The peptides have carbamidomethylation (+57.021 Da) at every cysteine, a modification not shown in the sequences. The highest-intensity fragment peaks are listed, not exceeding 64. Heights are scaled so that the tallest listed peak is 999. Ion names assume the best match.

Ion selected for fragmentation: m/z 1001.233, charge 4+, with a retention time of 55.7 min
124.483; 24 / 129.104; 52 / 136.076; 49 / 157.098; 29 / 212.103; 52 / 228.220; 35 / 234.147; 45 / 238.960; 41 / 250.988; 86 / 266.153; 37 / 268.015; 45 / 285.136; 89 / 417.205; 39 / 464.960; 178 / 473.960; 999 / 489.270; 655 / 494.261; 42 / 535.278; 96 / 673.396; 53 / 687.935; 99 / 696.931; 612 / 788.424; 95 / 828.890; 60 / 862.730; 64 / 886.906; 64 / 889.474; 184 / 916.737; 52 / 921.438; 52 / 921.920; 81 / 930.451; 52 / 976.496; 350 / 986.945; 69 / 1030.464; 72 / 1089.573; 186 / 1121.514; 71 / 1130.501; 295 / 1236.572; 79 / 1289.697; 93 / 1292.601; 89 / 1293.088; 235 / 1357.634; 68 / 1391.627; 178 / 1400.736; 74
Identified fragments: [(234.147, "y2"), (489.270, "y5"), (673.396, "y7"), (788.424, "y8"), (889.474, "y9"), (976.496, "y10"), (1089.573, "y11"), (1289.697, "y13"), (285.136, "b2"), (828.890, "b13++"), (921.920, "b15++"), (1130.501, "b19++"), (1293.088, "b22++"), (129.104, "y1-H2O"), (1400.736, "y14-NH3"), (494.261, "b4-H2O"), (1121.514, "b19-H2O++"), (1391.627, "b24-H2O++"), (212.103, "NP internal")]
Assignment: FHINWEDNTEKLEDAESSNPN[Deamidated]LQSLLSTDALPSASK
Confidence: 0.50
Also possible: FHINWEDNTEKLEDAESSNPNLQ[Deamidated]SLLSTDALPSASK (0.15); FHINWEDNTEKLEDAESSNPNLQSLLSTDALPSASK at M+1 (0.05); FHINWEDNTEKLEDAESSN[Deamidated]PNLQSLLSTDALPSASK (0.05)
Observed mass: 4000.903 Da

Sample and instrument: Species: Homo sapiens. The protease used was trypsin. The fragmentation method was HCD.